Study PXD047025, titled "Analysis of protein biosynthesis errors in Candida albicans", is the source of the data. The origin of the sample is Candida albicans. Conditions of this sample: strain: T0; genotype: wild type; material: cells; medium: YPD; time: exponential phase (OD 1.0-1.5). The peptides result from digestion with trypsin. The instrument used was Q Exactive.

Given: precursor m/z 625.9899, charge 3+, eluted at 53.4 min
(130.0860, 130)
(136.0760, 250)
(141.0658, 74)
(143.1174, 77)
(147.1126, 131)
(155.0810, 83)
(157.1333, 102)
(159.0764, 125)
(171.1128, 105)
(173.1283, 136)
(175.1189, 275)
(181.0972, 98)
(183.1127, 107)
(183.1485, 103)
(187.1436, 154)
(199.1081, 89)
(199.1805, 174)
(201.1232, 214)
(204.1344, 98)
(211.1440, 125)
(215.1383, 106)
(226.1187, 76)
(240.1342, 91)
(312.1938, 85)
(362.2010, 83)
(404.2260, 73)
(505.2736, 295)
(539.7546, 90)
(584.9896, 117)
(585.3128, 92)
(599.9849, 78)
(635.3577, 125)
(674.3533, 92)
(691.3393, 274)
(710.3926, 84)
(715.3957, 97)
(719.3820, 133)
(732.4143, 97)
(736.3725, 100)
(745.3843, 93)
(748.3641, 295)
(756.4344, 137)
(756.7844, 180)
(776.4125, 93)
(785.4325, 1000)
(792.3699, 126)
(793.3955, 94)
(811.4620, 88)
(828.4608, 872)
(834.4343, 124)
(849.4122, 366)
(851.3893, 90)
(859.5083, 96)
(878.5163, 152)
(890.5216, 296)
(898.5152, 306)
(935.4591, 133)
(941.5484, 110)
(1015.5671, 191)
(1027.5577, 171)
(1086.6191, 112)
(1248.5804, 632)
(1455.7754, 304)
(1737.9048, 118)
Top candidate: TLRLWDLETGE(+57.02)TTQR (0.75)
Measured neutral mass: 1874.948 Da
Fragment ions:
| m/z | ion |
|---|---|
| 175.1189 | y1 |
| 187.1436 | a2 |
| 215.1383 | b2 |
| 404.2260 | y3 |
| 505.2736 | y4 |
| 691.3393 | y5 |
| 748.3641 | y6 |
| 785.4325 | b6 |
| 849.4122 | y7 |
| 898.5152 | b7 |
| 1027.5577 | b8 |